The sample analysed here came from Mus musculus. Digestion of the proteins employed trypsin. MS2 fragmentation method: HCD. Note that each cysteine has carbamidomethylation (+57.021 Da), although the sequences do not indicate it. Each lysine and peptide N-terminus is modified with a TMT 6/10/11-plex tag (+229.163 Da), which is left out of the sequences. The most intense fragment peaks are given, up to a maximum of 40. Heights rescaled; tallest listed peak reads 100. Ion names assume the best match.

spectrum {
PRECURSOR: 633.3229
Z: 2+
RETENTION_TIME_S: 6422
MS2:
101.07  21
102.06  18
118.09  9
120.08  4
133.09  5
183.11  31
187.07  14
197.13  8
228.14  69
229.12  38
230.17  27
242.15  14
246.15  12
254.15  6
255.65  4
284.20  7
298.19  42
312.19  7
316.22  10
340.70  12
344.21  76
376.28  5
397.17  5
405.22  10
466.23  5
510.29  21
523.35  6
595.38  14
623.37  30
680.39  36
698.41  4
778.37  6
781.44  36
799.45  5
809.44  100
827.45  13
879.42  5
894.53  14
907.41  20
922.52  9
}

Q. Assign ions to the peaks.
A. 118.09: y1+ +V | 246.15: y2+ +Q | 344.21: b1+ +N | 778.37: b5+ | 907.41: b6+ +E | 228.14: y2-H2O+ | 229.12: y2-NH3+ | 510.29: b3-H3PO4+ | 623.37: b4-H3PO4+ | 680.39: b5-H3PO4+ | 809.44: b6-H3PO4+ | 922.52: b7-H3PO4+ | 316.22: a1+ | 879.42: a6+ | 187.07: GE internal | 242.15: IQ internal | 101.07: Q immonium | 102.06: E immonium | 230.17: whole tag

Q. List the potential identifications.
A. NPS(ph)LGEIQV - 99%

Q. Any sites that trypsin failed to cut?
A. No, none.